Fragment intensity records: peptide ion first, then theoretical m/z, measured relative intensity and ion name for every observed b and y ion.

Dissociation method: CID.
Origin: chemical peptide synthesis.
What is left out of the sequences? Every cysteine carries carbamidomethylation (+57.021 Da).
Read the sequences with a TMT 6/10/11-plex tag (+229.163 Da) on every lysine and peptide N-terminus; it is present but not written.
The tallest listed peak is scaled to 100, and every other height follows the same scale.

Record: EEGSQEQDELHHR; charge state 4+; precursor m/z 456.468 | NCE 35
175.119	4	y(1)
281.664	11	y(4)^2
312.178	7	y(2)
346.185	11	y(5)^2
355.169	7	y(8)^3
359.213	4	b(1)
397.855	43	y(9)^3
403.699	18	y(6)^2
426.866	21	y(10)^3
445.873	21	y(11)^3
449.237	11	y(3)
467.728	36	y(7)^2
488.255	11	b(2)
532.249	100	y(8)^2
545.277	36	b(3)
550.252	4	b(12)^3
562.321	4	y(4)
596.279	46	y(9)^2
632.309	21	b(4)
639.795	7	y(10)^2
760.367	7	b(5)

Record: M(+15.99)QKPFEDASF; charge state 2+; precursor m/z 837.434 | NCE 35
377.206	13	b(1)
505.264	1	b(2)
553.825	6	b(5)^2
618.347	26	b(6)^2
675.860	100	b(7)^2
711.379	26	b(8)^2
754.895	32	b(9)^2
812.346	14	y(7)
862.522	11	b(3)
1169.604	5	y(8)
1297.663	4	y(9)

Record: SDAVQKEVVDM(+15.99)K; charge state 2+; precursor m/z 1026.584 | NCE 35
376.276	6	y(1)
432.229	22	b(2)
503.266	5	b(3)
523.311	34	y(2)
602.335	9	b(4)
608.851	1	b(7)^2
638.338	6	y(3)
658.385	2	b(8)^2
707.919	4	b(9)^2
725.921	2	y(8)^2
730.393	11	b(5)
737.406	6	y(4)
765.432	36	b(10)^2
775.455	1	y(9)^2
810.973	56	y(10)^2
836.475	14	y(5)
838.950	2	b(11)^2
868.487	6	y(11)^2
965.518	7	y(6)
1087.651	13	b(6)
1216.694	17	b(7)
1315.762	13	b(8)
1322.775	4	y(7)
1414.831	21	b(9)
1450.834	4	y(8)
1529.858	100	b(10)
1620.939	6	y(10)
1676.893	2	b(11)
1735.966	1	y(11)

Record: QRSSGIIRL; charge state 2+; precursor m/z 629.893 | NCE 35
358.229	3	b(1)
401.287	1	y(3)
429.753	2	b(6)^2
451.283	3	y(8)^2
486.295	5	b(7)^2
514.371	6	y(4)
564.346	100	b(8)^2
571.393	3	y(5)
601.362	2	b(3)
658.425	4	y(6)
745.415	7	b(5)
858.500	3	b(6)
901.558	2	y(8)
971.584	6	b(7)

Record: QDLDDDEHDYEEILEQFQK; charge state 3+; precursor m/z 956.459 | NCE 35
376.276	74	y(1)
454.756	2	y(5)^2
473.256	23	b(2)
504.334	40	y(2)
511.298	2	y(6)^2
567.840	2	y(7)^2
586.340	9	b(3)
599.265	19	b(8)^2
632.361	4	y(8)^2
651.403	58	y(3)
656.778	19	b(9)^2
701.367	9	b(4)
738.310	13	b(10)^2
778.414	8	y(10)^2
779.461	51	y(4)
802.831	32	b(11)^2
816.394	15	b(5)
835.927	6	y(11)^2
867.352	87	b(12)^2
904.457	26	y(12)^2
908.504	64	y(5)
923.894	100	b(13)^2
931.421	30	b(6)
968.978	6	y(13)^2
980.437	43	b(14)^2
1021.588	34	y(6)
1026.492	6	y(14)^2
1044.958	75	b(15)^2
1060.463	21	b(7)
1084.005	6	y(15)^2
1108.987	38	b(16)^2
1134.672	19	y(7)
1141.519	4	y(16)^2
1182.521	43	b(17)^2
1197.522	11	b(8)
1246.551	81	b(18)^2
1255.574	13	y(18)^2
1263.715	11	y(8)
1312.549	6	b(9)
1392.757	9	y(9)
1555.821	11	y(10)
1733.698	2	b(12)

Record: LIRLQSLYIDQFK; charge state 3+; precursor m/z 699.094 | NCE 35
306.723	1	b(3)^2
343.254	2	b(1)
376.276	12	y(1)
427.295	2	b(5)^2
456.338	1	b(2)
470.811	5	b(6)^2
523.344	17	y(2)
527.353	8	b(7)^2
578.334	6	y(7)^2
608.884	21	b(8)^2
612.439	2	b(3)
651.403	41	y(3)
665.426	17	b(9)^2
722.940	100	b(10)^2
725.523	1	b(4)
766.430	22	y(4)
786.969	16	b(11)^2
820.472	1	y(11)^2
853.582	2	b(5)
860.503	6	b(12)^2
877.014	5	y(12)^2
879.514	10	y(5)
940.614	1	b(6)
1042.577	5	y(6)
1053.698	4	b(7)
1155.661	1	y(7)
1216.761	4	b(8)
1329.846	1	b(9)
1444.873	3	b(10)

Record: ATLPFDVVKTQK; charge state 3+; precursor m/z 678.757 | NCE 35
301.207	9	b(1)
376.276	9	y(1)
402.255	14	b(2)
481.824	15	y(4)^2
504.334	7	y(2)
515.339	28	b(3)
531.358	7	y(5)^2
580.892	100	y(6)^2
605.382	20	y(3)
638.405	7	y(7)^2
711.940	3	y(8)^2
715.445	16	b(9)^2
759.460	6	b(5)
760.466	73	y(9)^2
765.968	8	b(10)^2
817.008	8	y(10)^2
829.998	6	b(11)^2
867.532	26	y(11)^2
874.487	53	b(6)
962.640	10	y(4)
973.556	6	b(7)
1061.708	3	y(5)
1072.624	5	b(8)
1160.777	1	y(6)
1275.804	1	y(7)
1519.925	2	y(9)

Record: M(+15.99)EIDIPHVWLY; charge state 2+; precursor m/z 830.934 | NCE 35
377.206	1	b(1)
481.245	3	y(3)
506.248	2	b(2)
521.771	2	y(8)^2
541.281	50	b(7)^2
578.313	2	y(9)^2
580.313	1	y(4)
590.815	42	b(8)^2
619.332	4	b(3)
642.835	14	y(10)^2
683.855	56	b(9)^2
717.372	15	y(5)
734.359	30	b(4)
740.397	100	b(10)^2
814.425	20	y(6)
847.443	31	b(5)
927.509	12	y(7)
944.496	2	b(6)
1081.555	8	b(7)
1180.623	12	b(8)

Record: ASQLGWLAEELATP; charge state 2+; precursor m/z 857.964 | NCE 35
872.483	100	b(6)
985.567	75	b(7)
1056.604	50	b(8)
1185.646	25	b(9)
1314.689	50	b(10)
1427.773	50	b(11)
1498.810	50	b(12)